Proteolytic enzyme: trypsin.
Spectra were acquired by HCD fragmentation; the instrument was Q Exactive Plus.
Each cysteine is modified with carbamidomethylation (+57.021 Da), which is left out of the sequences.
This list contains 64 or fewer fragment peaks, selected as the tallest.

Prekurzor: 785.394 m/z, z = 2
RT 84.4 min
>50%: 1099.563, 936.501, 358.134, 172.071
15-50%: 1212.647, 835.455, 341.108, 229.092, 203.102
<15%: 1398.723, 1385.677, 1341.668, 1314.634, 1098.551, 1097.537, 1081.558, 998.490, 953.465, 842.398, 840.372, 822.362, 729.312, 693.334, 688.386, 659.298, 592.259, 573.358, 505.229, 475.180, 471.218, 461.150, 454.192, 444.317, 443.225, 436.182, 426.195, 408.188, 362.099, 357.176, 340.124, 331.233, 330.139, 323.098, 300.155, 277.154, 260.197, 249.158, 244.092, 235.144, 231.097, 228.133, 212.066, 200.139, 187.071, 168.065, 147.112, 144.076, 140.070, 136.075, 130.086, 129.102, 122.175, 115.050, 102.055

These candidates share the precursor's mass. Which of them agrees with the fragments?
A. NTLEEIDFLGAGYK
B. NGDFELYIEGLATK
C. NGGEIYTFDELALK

The peptide is NGGEIYTFDELALK (C). Matched b and y ions stand at 1 for A, 3 for B and 15 for C.

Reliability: secure
Ions assigned: [(1099.563, "y9"), (358.134, "b4"), (936.501, "y8"), (172.071, "b2"), (1212.647, "y10"), (229.092, "b3"), (341.108, "b4-17"), (835.455, "y7"), (244.092, "internal GGE"), (136.075, "Imm-Y"), (212.066, "b3-17"), (330.139, "a4"), (340.124, "b4-18"), (688.386, "y6"), (331.233, "y3"), (444.317, "y4"), (573.358, "y5"), (147.112, "y1"), (471.218, "b5"), (102.055, "Imm-E"), (260.197, "y2"), (187.071, "internal GE"), (144.076, "a2"), (300.155, "internal GEI"), (454.192, "b5-17"), (443.225, "a5"), (129.102, "y1-18"), (249.158, "internal IY-28"), (277.154, "internal IY"), (1081.558, "y9-18"), (357.176, "internal GGEI"), (1398.723, "y12"), (130.086, "y1-17"), (505.229, "internal FDEL"), (115.050, "internal GG")]
Likely also present: TEDDMLYVASEVGVLHSNEDK (3+), giving b2 231.097, b4 461.150, y5 592.259, y6 729.312, y7 842.398, y9 998.490